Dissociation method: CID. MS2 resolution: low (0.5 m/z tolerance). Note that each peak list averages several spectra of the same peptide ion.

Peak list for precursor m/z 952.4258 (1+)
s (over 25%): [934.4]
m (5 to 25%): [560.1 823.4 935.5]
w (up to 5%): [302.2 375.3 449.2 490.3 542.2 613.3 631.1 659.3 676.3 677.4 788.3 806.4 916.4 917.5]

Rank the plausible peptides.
{"EFGEDVEK": "99%"}

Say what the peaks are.
y3 375.3
y4 490.3
b6-18 659.3
y6 676.3
b7-18 788.3
y7 823.4
p-18 934.4